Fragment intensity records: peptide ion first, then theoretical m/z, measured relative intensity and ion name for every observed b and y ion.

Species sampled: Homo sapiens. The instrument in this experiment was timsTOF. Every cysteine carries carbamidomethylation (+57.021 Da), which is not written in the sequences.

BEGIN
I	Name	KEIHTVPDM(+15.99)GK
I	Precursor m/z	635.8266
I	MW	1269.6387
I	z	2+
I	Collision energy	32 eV
371.229,582 "b3"
508.288,758 "b4"
662.318,593 "y6"
708.404,417 "b6"
920.484,999 "b8"
1124.541,900 "b10"
END

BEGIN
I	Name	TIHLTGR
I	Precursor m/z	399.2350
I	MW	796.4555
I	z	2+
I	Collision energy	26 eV
215.139,273 "b2"
352.198,694 "b3"
446.272,999 "y4"
465.282,473 "b4"
566.330,400 "b5"
583.331,736 "y5"
623.351,247 "b6"
696.415,331 "y6"
END

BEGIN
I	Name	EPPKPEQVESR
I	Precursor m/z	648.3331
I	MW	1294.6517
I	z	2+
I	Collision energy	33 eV
262.151,367 "y2"
452.250,339 "b4"
618.321,293 "y5"
747.363,145 "y6"
844.416,999 "y7"
972.511,367 "y8"
1034.515,128 "b9"
1069.564,442 "y9"
END

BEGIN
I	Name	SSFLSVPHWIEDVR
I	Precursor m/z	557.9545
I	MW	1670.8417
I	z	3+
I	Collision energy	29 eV
274.187,428 "y2"
518.257,392 "y4"
526.270,999 "y8++"
575.804,792 "y9++"
619.320,178 "y10++"
631.341,521 "y5"
749.396,699 "y12++"
817.420,842 "y6"
954.479,257 "y7"
1237.632,164 "y10"
END

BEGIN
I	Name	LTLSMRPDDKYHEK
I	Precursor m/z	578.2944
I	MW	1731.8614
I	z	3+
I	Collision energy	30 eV
207.111,298 "y3++"
215.139,464 "b2"
276.155,327 "y2"
352.690,365 "y5++"
400.228,269 "b7++"
410.203,502 "y6++"
413.214,231 "y3"
415.255,356 "b4"
576.278,240 "y4"
579.303,430 "b10++"
659.814,193 "y10++"
660.834,272 "b11++"
702.397,111 "b6"
703.330,654 "y11++"
704.373,231 "y5"
759.872,999 "y12++"
793.885,362 "b13++"
810.396,938 "y13++"
819.400,123 "y6"
914.476,155 "b8"
1031.479,242 "y8"
END

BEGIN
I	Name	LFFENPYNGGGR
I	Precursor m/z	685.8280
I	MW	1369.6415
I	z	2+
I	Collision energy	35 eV
261.160,368 "b2"
346.183,248 "y4"
408.228,523 "b3"
460.226,269 "y5"
537.271,507 "b4"
623.290,600 "y6"
720.342,999 "y7"
834.385,383 "y8"
963.428,171 "y9"
1110.496,238 "y10"
END

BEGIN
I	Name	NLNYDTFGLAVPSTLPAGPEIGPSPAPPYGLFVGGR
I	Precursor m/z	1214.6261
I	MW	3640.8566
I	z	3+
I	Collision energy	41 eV
289.162,605 "y3"
505.241,659 "b4"
531.790,999 "y10++"
535.299,863 "y5"
615.835,726 "y12++"
648.383,318 "y6"
721.315,885 "b6"
736.388,757 "y15++"
868.384,386 "b7"
905.978,651 "y18++"
925.405,492 "b8"
934.489,522 "y19++"
965.520,613 "y9"
1018.534,477 "y21++"
1038.489,530 "b9"
1062.573,310 "y10"
1075.076,363 "y22++"
1109.526,280 "b10"
1125.599,553 "y23++"
1208.595,492 "b11"
1217.642,363 "y25++"
1230.663,477 "y12"
1267.176,764 "y26++"
1302.695,280 "y27++"
1414.748,204 "y14"
1461.282,439 "y30++"
1471.769,560 "y15"
1606.811,295 "b15"
END

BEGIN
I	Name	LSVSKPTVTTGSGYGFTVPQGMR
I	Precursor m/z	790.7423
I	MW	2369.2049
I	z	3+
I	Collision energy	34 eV
294.650,66 "y5++"
300.192,59 "b3"
306.159,82 "y2"
344.184,72 "y6++"
363.181,147 "y3"
387.224,128 "b4"
468.242,106 "y8++"
491.239,64 "y4"
496.753,125 "y9++"
507.795,50 "b10++"
515.319,192 "b5"
536.306,75 "b11++"
578.284,130 "y10++"
579.822,70 "b12++"
588.292,999 "y5"
606.795,58 "y11++"
608.333,66 "b13++"
612.372,71 "b6"
650.311,66 "y12++"
678.822,48 "y13++"
687.361,340 "y6"
689.864,86 "b14++"
713.419,21 "b7"
718.375,121 "b15++"
729.346,38 "y14++"
779.870,23 "y15++"
788.408,423 "y7"
791.909,95 "b16++"
812.488,32 "b8"
829.404,53 "y16++"
842.433,150 "b17++"
891.967,87 "b18++"
913.535,32 "b9"
928.454,54 "y18++"
935.477,164 "y8"
992.498,279 "y9"
992.501,161 "y19++"
1004.523,36 "b20++"
1014.583,49 "b10"
1036.017,75 "y20++"
1071.604,44 "b11"
1085.552,49 "y21++"
1098.554,48 "b22++"
1129.068,107 "y22++"
1155.562,65 "y10"
1158.636,16 "b12"
1212.583,40 "y11"
1215.658,55 "b13"
1299.615,27 "y12"
1356.636,80 "y13"
1378.721,30 "b14"
1435.743,45 "b15"
1457.684,20 "y14"
1683.859,61 "b17"
END

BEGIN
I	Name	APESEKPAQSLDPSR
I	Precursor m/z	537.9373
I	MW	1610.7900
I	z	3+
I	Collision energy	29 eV
298.140,422 "b3"
359.204,828 "y3"
474.231,439 "y4"
587.315,569 "y5"
627.304,999 "b12++"
642.309,634 "b6"
657.836,853 "y12++"
674.347,463 "y6"
722.357,991 "y13++"
802.405,650 "y7"
970.495,747 "y9"
END

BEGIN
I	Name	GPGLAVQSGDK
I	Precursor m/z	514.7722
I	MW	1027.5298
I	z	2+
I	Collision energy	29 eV
212.103,502 "b3"
262.140,438 "y2"
319.161,338 "y3"
325.187,871 "b4"
396.224,260 "b5"
406.193,497 "y4"
495.293,410 "b6"
534.252,392 "y5"
623.351,187 "b7"
633.320,643 "y6"
704.357,999 "y7"
817.441,274 "y8"
874.463,684 "y9"
882.432,205 "b10"
971.516,210 "y10"
END

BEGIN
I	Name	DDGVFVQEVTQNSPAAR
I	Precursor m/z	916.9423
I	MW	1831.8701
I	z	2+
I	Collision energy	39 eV
231.061,283 "b2"
246.156,473 "y2"
288.083,378 "b3"
387.151,319 "b4"
414.246,457 "y4"
501.278,184 "y5"
534.219,963 "b5"
615.321,631 "y6"
633.288,509 "b6"
743.379,529 "y7"
761.346,470 "b7"
844.427,999 "y8"
890.389,158 "b8"
943.496,473 "y9"
989.457,214 "b9"
1072.538,496 "y10"
1090.505,118 "b10"
1200.597,644 "y11"
1218.564,227 "b11"
1299.665,230 "y12"
1332.607,358 "b12"
1419.639,89 "b13"
1446.734,141 "y13"
END

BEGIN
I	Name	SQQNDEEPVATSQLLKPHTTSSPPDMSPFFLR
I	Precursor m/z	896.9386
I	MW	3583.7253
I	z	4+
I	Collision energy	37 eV
344.156,414 "b3"
383.716,461 "y6++"
458.199,309 "b4"
582.340,395 "y4"
603.802,585 "y10++"
647.318,509 "y11++"
679.393,228 "y5"
766.425,300 "y6"
791.882,224 "y14++"
831.312,276 "b7"
897.465,999 "y7"
1027.433,247 "b9"
1103.043,376 "b20++"
1109.545,157 "y9"
1190.075,176 "b22++"
1193.615,309 "y21++"
1199.517,228 "b11"
1238.601,409 "b23++"
1380.662,133 "y12"
END

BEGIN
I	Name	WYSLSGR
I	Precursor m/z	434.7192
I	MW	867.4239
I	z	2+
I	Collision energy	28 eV
232.140,240 "y2"
319.172,89 "y3"
350.150,199 "b2"
432.257,260 "y4"
437.182,57 "b3"
519.289,999 "y5"
682.352,475 "y6"
END

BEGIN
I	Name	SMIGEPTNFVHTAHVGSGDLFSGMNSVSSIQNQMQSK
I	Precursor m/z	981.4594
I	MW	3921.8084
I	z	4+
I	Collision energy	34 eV
234.145,612 "y2"
362.203,741 "y3"
432.206,985 "y7++"
493.244,258 "y4"
518.228,449 "b5"
621.302,652 "y5"
735.345,584 "y6"
761.859,795 "b14++"
863.398,822 "y16++"
863.404,517 "y7"
883.420,999 "b17++"
911.931,449 "b18++"
976.488,530 "y8"
977.440,938 "b9"
1063.520,788 "y9"
1099.520,299 "b21++"
1150.552,265 "y10"
1151.526,272 "y22++"
1336.653,245 "y12"
1337.605,550 "b26++"
END